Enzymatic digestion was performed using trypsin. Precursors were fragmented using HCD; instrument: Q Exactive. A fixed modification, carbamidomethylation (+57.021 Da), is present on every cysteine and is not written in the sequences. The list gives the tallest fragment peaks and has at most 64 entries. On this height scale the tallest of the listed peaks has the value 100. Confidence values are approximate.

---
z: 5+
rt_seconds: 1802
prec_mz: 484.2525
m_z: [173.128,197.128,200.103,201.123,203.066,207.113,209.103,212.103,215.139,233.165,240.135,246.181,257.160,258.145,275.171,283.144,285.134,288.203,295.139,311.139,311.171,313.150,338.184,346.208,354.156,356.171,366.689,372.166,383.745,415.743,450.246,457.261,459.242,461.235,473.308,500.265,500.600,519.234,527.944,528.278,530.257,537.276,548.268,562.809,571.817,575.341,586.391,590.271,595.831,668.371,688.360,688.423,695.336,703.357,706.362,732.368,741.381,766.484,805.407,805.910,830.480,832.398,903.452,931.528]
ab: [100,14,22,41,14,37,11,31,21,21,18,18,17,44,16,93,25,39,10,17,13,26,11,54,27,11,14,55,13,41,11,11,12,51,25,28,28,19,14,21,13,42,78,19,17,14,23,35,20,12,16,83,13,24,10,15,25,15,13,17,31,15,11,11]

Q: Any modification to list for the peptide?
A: None to report.

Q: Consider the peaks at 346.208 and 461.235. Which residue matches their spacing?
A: A residue mass of 115.027, that of aspartate (D), matches the observed gap of 115.027.

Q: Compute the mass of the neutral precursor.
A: 2416.226 Da = 5 × (m/z − 1.00728).

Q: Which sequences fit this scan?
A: SFHFALEAEKIHAQLFSDAQK (confident, 99%)

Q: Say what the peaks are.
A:
| m/z | ion |
|---|---|
| 548.268 | y5 |
| 372.166 | b3 |
| 346.208 | y3 |
| 461.235 | y4 |
| 258.145 | y2-NH3 |
| 537.276 | b14 3+ |
| 207.113 | a2 |
| 590.271 | b5 |
| 354.156 | b3-H2O |
| 741.381 | b13 2+ |
| 703.357 | b6 |
| 519.234 | b4 |
| 257.160 | y2-H2O |
| 805.910 | b14 2+ 13C |
| 275.171 | y2 |
| 832.398 | b7 |
| 732.368 | b13-H2O 2+ |
| 805.407 | b14 2+ |
| 530.257 | y5-H2O |
| 695.336 | y6 |
| 356.171 | internal HFA |
| 450.246 | internal IHAQ |

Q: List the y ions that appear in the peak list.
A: y2, y3, y4, y5 and y6.

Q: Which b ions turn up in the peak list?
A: b3, b4, b5, b6, b7, b13 and b14.

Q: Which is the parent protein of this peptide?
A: Rubrerythrin (Cthe_1771, A3DGB3, Acetivibrio thermocellus), residues 120 to 140.